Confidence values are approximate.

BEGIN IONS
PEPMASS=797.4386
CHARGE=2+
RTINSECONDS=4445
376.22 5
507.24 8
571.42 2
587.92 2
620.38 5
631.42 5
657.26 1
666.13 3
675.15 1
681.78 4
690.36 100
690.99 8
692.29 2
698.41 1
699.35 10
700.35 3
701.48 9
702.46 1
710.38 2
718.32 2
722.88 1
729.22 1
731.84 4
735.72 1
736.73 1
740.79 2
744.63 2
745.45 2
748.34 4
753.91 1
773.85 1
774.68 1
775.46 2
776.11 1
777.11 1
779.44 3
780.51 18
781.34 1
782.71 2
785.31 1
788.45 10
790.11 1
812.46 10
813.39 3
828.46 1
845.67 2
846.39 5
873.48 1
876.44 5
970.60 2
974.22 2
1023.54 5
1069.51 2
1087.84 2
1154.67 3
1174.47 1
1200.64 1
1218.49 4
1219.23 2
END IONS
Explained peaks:
mz,ion
690.36,y9++
788.45,p-H2O++
507.24,y2
376.22,y1
620.38,y3
846.39,b7
876.44,y5
1023.54,y6
1218.49,b10
748.34,y4
1154.67,y7
1069.51,b9-H2O
740.79,y10++
718.32,b6
Candidate: LTPQMFQQLMK[+229.1629]
Confidence: confident
Chemical formula: C69[13C]4H121N16[15N]O18S2 | Observed mass: 1592.863 Da

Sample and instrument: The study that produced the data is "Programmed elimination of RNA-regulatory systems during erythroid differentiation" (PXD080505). The study's record names Homo sapiens and Mus musculus. Conditions of this sample: material: sorted blood reticulocytes; method: TMT multiplexed, SPS-MS3 with FAIMS; fraction: BPRP fraction 04. The proteins were cleaved with trypsin. Fragmentation used: CID. Fragment m/z values are accurate only to about 0.5.